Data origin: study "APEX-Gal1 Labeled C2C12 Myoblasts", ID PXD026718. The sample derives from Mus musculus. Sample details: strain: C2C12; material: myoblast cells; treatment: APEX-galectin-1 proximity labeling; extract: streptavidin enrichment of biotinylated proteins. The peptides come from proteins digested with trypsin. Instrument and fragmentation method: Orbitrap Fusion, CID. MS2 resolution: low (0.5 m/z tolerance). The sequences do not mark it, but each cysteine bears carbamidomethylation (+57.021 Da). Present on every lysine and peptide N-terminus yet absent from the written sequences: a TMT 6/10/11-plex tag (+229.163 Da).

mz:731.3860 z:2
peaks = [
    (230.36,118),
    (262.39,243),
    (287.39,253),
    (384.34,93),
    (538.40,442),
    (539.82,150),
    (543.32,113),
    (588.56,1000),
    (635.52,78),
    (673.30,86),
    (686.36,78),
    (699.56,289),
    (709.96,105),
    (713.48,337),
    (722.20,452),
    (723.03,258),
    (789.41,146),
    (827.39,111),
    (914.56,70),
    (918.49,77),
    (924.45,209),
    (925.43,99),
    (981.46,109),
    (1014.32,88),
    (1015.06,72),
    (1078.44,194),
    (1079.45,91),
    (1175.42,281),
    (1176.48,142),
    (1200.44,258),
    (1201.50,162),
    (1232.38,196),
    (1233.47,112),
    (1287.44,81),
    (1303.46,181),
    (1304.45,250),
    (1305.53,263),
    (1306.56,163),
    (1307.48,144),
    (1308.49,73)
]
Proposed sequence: GPPGPPGPQGESR
Confidence: 0.99
Mods: only the fixed ones
Molecular formula: C60[13C]4H101N18[15N]O20
Monoisotopic mass: 1460.7575 Da
Mass error: -0.0 ppm
Share of listed intensity explained: 59%
Source protein: Collagen alpha-1(XII) chain (Col12a1, Q60847)
Taxon: Mus musculus
Precursor neutral mass: 1460.757 Da
Order not shown by the fragments: P6-G7, P8-Q9, G10-E11
Fragment annotation:
b1	287.39
b2	384.34
b4	538.40
y11(2+)	539.82
y12(2+)	588.56
b5	635.52
y6	673.30
parent-H2O(2+)	722.20
b7	789.41
y8	827.39
y9	924.45
y9 M+1	925.43
y10	981.46
b9	1014.32
y11	1078.44
y11 M+1	1079.45
y12	1175.42
y12 M+1	1176.48
b11	1200.44
b11 M+1	1201.50
b12	1287.44